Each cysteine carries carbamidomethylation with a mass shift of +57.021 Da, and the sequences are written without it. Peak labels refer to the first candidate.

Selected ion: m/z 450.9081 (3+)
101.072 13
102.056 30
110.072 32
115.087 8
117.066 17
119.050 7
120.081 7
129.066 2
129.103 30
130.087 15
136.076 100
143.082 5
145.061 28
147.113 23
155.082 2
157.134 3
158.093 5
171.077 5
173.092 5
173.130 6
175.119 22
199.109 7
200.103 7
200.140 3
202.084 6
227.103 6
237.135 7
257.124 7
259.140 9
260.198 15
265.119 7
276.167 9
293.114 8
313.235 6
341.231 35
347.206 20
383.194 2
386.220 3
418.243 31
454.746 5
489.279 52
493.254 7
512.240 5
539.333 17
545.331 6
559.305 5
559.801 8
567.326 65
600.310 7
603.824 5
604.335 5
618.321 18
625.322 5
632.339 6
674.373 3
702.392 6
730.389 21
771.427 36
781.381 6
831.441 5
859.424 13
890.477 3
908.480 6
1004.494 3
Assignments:
imm Q 101.072
imm E 102.056
imm H 110.072
a2 117.066
y1-H2O 129.103
y1-NH3 130.087
b2 145.061
y1 147.113
internal GAQ 257.124
y2 260.198
internal PEGV 383.194
y7^2 386.220
y8^2 454.746
internal PEGVE 512.240
y5 545.331
y10-H2O^2 559.305
y10-NH3^2 559.801
y11^2 603.824
internal PEGVEL 625.322
y12^2 632.339
y6 674.373
y7 771.427
y8-H2O 890.477
y8 908.480
First choice: SGAQVHPEGVELK (confident)
Modifications: none; Calculated mass: 1349.6939 Da; Error: +6.3 ppm; Share of listed intensity explained: 35%; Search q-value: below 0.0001; Protein match: Guanine nucleotide-exchange factor SEC12 (Preb, Q9WUQ2); Protein positions: 128-140; Observed mass: 1349.702 Da; Order not fixed by the main ion series: A3-V5, G9-E11
Another precursor seems to contribute: RLAPEYEAAATR, 3+, precursor 449.91. Ions: y1 175.119, y2 276.167, b3 341.231, y3 347.206, y4 418.243, y5 489.279, b5 567.326, y6 618.321, b6 730.389, y7 781.381

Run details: This sample is of Mus musculus origin. Conditions of this sample: strain: EL4; tumor type: T cell lymphoma; extract: membrane-enriched fraction. enzyme=trypsin. Recorded with HCD fragmentation (instrument: Q Exactive).